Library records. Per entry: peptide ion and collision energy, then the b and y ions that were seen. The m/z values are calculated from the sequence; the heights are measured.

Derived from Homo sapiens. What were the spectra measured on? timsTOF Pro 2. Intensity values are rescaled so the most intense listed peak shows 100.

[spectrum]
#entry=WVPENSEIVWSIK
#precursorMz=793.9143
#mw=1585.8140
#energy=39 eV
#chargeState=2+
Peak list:
286.15 [75] b2
347.23 [41] y3
512.25 [41] b4
533.31 [100] y4
632.38 [46] y5
713.33 [43] b6
745.46 [75] y6
842.37 [25] b7
874.50 [29] y7
955.45 [23] b8
961.54 [44] y8
1054.52 [23] b9
1075.58 [29] y9
1204.62 [45] y10
1301.67 [31] y11

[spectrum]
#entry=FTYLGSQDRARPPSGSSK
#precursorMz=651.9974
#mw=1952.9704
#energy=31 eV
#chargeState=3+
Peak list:
249.12 [51] b2
330.17 [57] y7++
378.20 [56] y4
412.19 [32] b3
443.74 [65] y9++
521.79 [57] y10++
525.27 [51] b4
582.29 [53] b5
648.33 [42] b11++
659.34 [28] y7
715.36 [82] y14++
771.90 [69] y15++
817.41 [41] b15++
853.43 [100] y16++
860.92 [54] b16++
903.96 [88] y17++
904.44 [61] b17++

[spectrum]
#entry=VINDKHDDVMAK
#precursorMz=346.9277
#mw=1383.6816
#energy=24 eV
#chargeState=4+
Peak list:
213.16 [59] b2
327.20 [6] b3
349.19 [55] y3
408.19 [84] y7++
472.24 [100] y8++
529.75 [97] y9++
563.29 [68] y5
586.77 [44] y10++
815.37 [6] y7
937.44 [54] b8
943.47 [37] y8

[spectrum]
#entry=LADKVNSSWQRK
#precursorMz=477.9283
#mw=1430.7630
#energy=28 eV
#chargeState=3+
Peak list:
303.21 [11] y2
309.18 [23] y4++
428.25 [19] b4
431.27 [32] y3
453.23 [18] y7++
501.26 [25] b9++
502.77 [57] y8++
527.32 [17] b5
565.29 [19] b10++
566.81 [46] y9++
617.35 [31] y4
624.33 [52] y10++
641.36 [8] b6
659.85 [100] y11++
704.38 [45] y5
728.39 [40] b7
791.42 [62] y6
815.43 [9] b8
905.46 [28] y7
1001.51 [11] b9
1004.53 [36] y8

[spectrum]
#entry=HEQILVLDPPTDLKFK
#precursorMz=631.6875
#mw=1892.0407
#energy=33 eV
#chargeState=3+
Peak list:
267.11 [24] b2
311.17 [40] b5++
360.71 [58] b6++
395.17 [25] b3
417.25 [26] b7++
422.28 [38] y3
424.75 [37] y7++
473.27 [98] y8++
508.25 [39] b4
530.79 [56] y9++
535.36 [64] y4
621.34 [52] b5
622.34 [39] b11++
636.86 [34] y11++
693.41 [36] y12++
720.40 [42] b6
751.43 [16] y6
833.49 [39] b7
848.49 [74] y7
945.54 [92] y8
948.51 [100] b8
1060.57 [20] y9
1173.65 [35] y10

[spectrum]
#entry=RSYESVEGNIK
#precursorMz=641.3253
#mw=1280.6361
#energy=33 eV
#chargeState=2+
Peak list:
374.24 [69] y3
431.26 [56] y4
536.25 [43] b4
560.30 [69] y5
623.28 [82] b5
722.35 [83] b6
746.40 [63] y7
851.39 [17] b7
908.41 [100] b8
1022.45 [66] b9
1135.54 [23] b10

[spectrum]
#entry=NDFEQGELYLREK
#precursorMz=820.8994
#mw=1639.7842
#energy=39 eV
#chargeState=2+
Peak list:
377.15 [100] b3
432.26 [83] y3
506.19 [49] b4
545.34 [27] y4
634.25 [53] b5
691.27 [86] b6
708.40 [57] y5
820.31 [35] b7
821.49 [58] y6
950.53 [10] y7
1007.55 [74] y8
1135.61 [46] y9
1209.54 [17] b10
1264.65 [80] y10
1365.64 [20] b11

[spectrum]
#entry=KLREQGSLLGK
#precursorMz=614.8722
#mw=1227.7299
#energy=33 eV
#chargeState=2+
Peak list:
430.30 [84] y4
527.33 [79] b4
702.41 [21] y7
712.41 [82] b6
799.44 [100] b7
912.53 [34] b8
1025.61 [64] b9
1100.64 [49] y10

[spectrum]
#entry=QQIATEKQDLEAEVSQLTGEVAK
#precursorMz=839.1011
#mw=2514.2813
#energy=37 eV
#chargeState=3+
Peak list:
317.22 [69] y3
370.21 [76] b3
423.24 [56] y8++
503.28 [100] y5
578.30 [73] b10++
580.81 [80] y11++
604.33 [43] y6
616.33 [65] y12++
642.83 [78] b11++
671.34 [18] b6
678.34 [76] b12++
680.85 [93] y13++
717.41 [31] y7
742.86 [72] b13++
792.40 [74] b14++
835.92 [39] b15++
845.47 [59] y8
927.49 [48] b8
932.50 [78] y9
1031.57 [35] y10
1038.03 [39] y19++
1073.55 [56] y20++
1130.09 [55] y21++
1160.62 [28] y11
1185.10 [65] b22++
1231.65 [55] y12
1284.64 [59] b11
1360.70 [38] y13
1484.72 [47] b13

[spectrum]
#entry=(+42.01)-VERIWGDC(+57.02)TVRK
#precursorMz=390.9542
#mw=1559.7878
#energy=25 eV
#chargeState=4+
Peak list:
303.21 [46] y2
332.18 [100] y5++
402.28 [55] y3
418.21 [92] y7++
503.33 [59] y4
663.36 [56] y5
778.39 [40] y6
783.41 [64] b6
835.41 [25] y7

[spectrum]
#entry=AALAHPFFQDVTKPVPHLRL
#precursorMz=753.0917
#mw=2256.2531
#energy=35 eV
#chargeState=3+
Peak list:
256.17 [41] b3
416.26 [86] y7++
464.26 [56] b5
580.37 [63] y10++
635.40 [48] y5
701.91 [63] y12++
708.38 [28] b7
734.47 [24] y6
831.52 [100] y7
855.45 [21] b8
897.51 [36] y15++
959.61 [42] y8
966.04 [49] y16++
983.51 [42] b9
1060.66 [42] y9
1098.54 [28] b10
1197.61 [20] b11
1298.65 [57] b12
1426.75 [37] b13
1549.88 [20] y13

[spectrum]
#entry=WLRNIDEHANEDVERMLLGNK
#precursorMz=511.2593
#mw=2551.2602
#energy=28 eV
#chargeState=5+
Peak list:
261.16 [58] y2
338.20 [39] y6++
416.25 [91] y7++
431.26 [46] y4
456.27 [33] b3
480.77 [67] y8++
530.30 [42] y9++
532.77 [100] b8++
544.35 [9] y5
568.29 [96] b9++
570.31 [56] b4
587.82 [25] y10++
625.31 [63] b10++
652.34 [37] y11++
675.39 [46] y6
709.36 [70] y12++
744.88 [52] y13++
747.34 [44] b12++
813.41 [63] y14++
831.49 [94] y7
927.47 [82] b7
939.45 [42] b15++
960.53 [82] y8
1061.51 [37] b17++
1174.62 [39] y10
1303.67 [24] y11
1417.71 [35] y12